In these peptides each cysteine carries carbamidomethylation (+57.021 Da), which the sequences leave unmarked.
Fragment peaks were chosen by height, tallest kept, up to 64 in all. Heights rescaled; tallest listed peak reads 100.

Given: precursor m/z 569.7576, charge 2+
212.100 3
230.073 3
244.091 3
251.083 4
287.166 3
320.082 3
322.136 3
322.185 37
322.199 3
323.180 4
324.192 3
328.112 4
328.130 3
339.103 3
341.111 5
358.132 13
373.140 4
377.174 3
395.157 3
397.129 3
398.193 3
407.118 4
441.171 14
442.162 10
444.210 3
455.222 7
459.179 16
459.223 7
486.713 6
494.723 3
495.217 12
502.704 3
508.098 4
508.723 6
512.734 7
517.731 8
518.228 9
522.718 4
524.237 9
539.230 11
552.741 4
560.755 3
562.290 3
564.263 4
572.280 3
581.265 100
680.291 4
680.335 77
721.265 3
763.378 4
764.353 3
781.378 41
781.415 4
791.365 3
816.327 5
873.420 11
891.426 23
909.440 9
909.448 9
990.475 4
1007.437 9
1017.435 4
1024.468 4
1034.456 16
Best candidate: NDQTVGSDFR
Match probability: 99%
Bonds covered: 7 of 9
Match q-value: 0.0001
Protein's organism: Caulobacter vibrioides
Measured neutral mass: 1137.501 Da
Fragment assignments: 230.07 -> b2; 244.09 -> internal DQ; 322.19 -> y2; 341.11 -> b3-NH3; 358.13 -> b3; 441.17 -> b4-H2O; 455.22 -> y8 2+; 459.18 -> b4; 512.73 -> y9 2+; 524.24 -> y4; 560.76 -> prec-H2O 2+; 581.27 -> y5; 680.34 -> y6; 763.38 -> y7-H2O; 764.35 -> y7-NH3; 781.38 -> y7; 891.43 -> y8-H2O; 909.44 -> y8; 1007.44 -> y9-NH3; 1024.47 -> y9

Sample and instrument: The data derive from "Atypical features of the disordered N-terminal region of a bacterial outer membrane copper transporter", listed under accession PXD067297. The material is from Caulobacter vibrioides NA1000. Sample details: strain: NA1000; medium: PYE. Enzymatic digestion was performed using trypsin. Tandem mass spectra were obtained on timsTOF Pro.